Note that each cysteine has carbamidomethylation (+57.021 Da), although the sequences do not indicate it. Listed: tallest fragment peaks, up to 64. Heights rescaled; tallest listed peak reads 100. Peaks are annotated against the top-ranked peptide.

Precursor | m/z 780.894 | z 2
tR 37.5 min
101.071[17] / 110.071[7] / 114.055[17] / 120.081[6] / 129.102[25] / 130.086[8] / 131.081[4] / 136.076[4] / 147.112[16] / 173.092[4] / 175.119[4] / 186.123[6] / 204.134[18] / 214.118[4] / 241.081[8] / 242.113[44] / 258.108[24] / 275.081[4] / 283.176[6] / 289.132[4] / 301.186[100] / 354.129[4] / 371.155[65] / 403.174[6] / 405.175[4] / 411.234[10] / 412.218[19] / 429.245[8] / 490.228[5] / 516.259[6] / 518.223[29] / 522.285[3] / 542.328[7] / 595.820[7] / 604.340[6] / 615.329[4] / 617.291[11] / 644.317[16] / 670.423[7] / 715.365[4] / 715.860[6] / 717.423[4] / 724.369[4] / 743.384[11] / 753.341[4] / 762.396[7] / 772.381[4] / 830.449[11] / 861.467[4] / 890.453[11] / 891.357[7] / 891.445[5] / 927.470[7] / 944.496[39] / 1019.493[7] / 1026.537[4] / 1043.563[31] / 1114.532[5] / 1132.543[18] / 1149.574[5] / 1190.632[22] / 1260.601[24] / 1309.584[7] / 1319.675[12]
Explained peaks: 147.112 y1 | 204.134 y2 | 301.186 y3 | 429.245 y4 | 542.328 y5 | 670.423 y6 | 830.449 y7 | 944.496 y8 | 1043.563 y9 | 522.285 y9++ | 1190.632 y10 | 595.820 y10++ | 1319.675 y11 | 724.369 y12++ | 114.055 b1 | 242.113 b2 | 371.155 b3 | 518.223 b4 | 617.291 b5 | 891.357 b7 | 1132.543 b9 | 1260.601 b10 | 129.102 y1-H2O | 130.086 y1-NH3 | 186.123 y2-H2O | 283.176 y3-H2O | 411.234 y4-H2O | 412.218 y4-NH3 | 927.470 y8-NH3 | 1026.537 y9-NH3 | 715.365 y12-H2O++ | 715.860 y12-NH3++ | 354.129 b3-NH3 | 1114.532 b9-H2O | 214.118 a2 | 490.228 a4 | 772.381 precursor-NH3++ | 258.108 internal QE | 275.081 internal NC | 289.132 internal CK | 403.174 internal NCK | 405.175 internal QEF | 516.259 internal NCKI | 101.071 Imm-Q | 120.081 Imm-F
Likeliest peptide: (ac)-AQEFVNCKIQPGK
Chance of being right: 99%
Other candidates: -
PTMs: acetylation on the N-terminus
Chemical formula: C68H109N19O21S
Bond coverage: 12 of 12
From protein: Glutaredoxin-1 (GLRX, P35754)
Protein positions: 2-14

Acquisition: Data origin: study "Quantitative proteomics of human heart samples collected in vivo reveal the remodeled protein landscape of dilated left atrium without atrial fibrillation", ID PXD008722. Organism of origin: Homo sapiens. Protein digestion was performed with trypsin. Fragment spectra were generated by HCD and measured on Q Exactive.